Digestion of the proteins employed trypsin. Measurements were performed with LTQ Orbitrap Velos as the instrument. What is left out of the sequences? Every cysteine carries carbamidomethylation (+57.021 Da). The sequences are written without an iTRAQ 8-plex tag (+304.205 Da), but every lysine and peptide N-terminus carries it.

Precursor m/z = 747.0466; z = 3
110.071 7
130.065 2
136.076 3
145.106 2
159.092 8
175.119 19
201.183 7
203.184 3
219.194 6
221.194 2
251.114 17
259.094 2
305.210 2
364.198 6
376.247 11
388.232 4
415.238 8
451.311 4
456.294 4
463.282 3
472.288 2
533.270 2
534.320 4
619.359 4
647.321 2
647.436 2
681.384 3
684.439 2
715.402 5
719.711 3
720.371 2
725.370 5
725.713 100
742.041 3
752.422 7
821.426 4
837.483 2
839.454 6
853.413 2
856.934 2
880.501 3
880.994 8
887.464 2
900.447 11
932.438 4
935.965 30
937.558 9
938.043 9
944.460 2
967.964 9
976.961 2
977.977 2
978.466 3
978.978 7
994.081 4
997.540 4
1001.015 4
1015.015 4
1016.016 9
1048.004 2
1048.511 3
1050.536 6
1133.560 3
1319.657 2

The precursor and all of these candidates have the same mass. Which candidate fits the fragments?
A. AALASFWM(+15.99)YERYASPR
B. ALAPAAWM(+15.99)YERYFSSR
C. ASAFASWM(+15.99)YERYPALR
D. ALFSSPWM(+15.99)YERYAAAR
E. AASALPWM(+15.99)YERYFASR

ASAFASWM(+15.99)YERYPALR, listed as C. In terms of matched b and y ions, the counts are 3 for A, 4 for B, 12 for C, 4 for D and 5 for E.

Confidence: 99%
Annotation:
* 725.713 = prec-CH4SO+++
* 175.119 = y1
* 376.247 = b1
* 900.447 = y15-CH4SO++
* 967.964 = b14-NH3++
* 159.092 = immonium W
* 752.422 = b5
* 1050.536 = y8-NH3
* 839.454 = b6
* 932.438 = y15++
* 388.232 = y6++
* 456.294 = y4
* 534.320 = b3
* 619.359 = y5
* 681.384 = b4
* 463.282 = b2
* 136.076 = immonium Y
* 305.210 = whole tag
* 887.464 = y7-NH3
* 853.413 = y13++